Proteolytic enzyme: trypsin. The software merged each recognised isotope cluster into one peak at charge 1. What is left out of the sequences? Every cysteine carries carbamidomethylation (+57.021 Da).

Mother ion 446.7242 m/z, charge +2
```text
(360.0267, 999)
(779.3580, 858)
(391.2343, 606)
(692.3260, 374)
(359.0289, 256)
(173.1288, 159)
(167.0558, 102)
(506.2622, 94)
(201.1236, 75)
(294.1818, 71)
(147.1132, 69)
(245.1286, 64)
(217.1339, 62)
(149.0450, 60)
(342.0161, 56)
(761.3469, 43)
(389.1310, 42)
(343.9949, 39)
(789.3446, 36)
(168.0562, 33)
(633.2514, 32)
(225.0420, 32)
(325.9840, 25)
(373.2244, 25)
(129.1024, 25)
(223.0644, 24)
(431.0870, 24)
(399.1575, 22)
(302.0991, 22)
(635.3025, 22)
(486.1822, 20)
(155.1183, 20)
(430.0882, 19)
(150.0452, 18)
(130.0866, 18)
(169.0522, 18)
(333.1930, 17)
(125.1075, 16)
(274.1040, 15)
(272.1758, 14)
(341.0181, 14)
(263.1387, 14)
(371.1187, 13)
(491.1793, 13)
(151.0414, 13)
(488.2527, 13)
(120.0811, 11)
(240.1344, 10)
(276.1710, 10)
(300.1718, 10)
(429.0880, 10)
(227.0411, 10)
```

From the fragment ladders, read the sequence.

Precursor: m/z 446.7242; charge: 2+; neutral mass: 891.434 Da.

y ladder from the C-terminus, baseline water + proton = 19.018:
y1 147.1132: +128.0954 = K
y2 294.1818: +147.0686 = F
y3 391.2343: +97.0525 = P
y4 506.2622: +115.0279 = D
y5 635.3025: +129.0403 = E
y6 692.3260: +57.0235 = G
y7 779.3580: +87.0320 = S
From the final y ion to the whole peptide (MH+): 113.08 = L/I

LSGEDPFK is the matched peptide, and its calculated mass is 891.434 Da. The masses do not tell L from I, so that choice is not read from the ladders.

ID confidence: 99%
Peak assignments:
ion	m/z
imm(F)	120.0811
y1-H2O	129.1024
y1-NH3	130.0866
y1	147.1132
a2	173.1288
b2	201.1236
internal PF-CO	217.1339
b3-H2O	240.1344
internal PF	245.1286
internal SGE	274.1040
y2-H2O	276.1710
y2	294.1818
internal GED	302.0991
y3-H2O	373.2244
internal SGED	389.1310
y3	391.2343
y4-H2O	488.2527
y4	506.2622
y5	635.3025
y6	692.3260
y7-H2O	761.3469
y7	779.3580